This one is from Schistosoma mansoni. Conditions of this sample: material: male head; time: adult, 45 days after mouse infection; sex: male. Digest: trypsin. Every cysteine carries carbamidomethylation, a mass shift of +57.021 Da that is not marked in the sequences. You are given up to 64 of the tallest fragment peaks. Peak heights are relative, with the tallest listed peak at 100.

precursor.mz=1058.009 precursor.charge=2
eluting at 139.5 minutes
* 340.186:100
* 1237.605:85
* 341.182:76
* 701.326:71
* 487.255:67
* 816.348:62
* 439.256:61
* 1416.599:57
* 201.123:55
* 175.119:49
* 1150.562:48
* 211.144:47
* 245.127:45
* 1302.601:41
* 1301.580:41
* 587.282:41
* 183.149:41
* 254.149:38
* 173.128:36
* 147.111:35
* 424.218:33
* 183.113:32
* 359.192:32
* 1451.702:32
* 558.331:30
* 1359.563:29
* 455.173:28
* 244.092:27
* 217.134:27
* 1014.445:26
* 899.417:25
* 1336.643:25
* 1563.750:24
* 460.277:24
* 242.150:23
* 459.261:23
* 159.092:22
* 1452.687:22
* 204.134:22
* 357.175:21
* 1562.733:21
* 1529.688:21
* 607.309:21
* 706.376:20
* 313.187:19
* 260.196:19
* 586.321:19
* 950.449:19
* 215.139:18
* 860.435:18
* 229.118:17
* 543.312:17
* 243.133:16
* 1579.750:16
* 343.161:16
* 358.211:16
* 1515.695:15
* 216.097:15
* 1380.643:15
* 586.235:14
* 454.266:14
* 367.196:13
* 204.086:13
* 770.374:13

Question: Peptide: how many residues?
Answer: 19 amino acid residues.

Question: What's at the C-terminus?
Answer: Lysine, symbol K.

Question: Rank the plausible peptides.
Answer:
  LSASIQDVSSLDEYM[+15.9949]AELK | secure

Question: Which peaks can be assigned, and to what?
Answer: y1 (147.111) | y2 (260.196) | y4 (460.277) | y5 (607.309) | y6 (770.374) | y7 (899.417) | y8 (1014.445) | y11 (1301.580) | y13 (1515.695) | b2 (201.123) | b4 (359.192) | y5-CH4SO (543.312) | y6-CH4SO (706.376) | y8-CH4SO (950.449) | y10-CH4SO (1150.562) | y14-CH4SO (1579.750) | b2-H2O (183.113) | b3-H2O (254.149) | b4-H2O (341.182) | b5-H2O (454.266) | a2 (173.128) | internal QDV (343.161) | internal IQD (357.175)

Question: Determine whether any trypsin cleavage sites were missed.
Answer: No missed sites.

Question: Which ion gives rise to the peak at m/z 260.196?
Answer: m/z 260.196 represents y2, namely the last 2 residues (LK), charge 1+.

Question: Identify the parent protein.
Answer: V-type proton ATPase subunit H (A0A5K4F3X0), residues 332 to 350.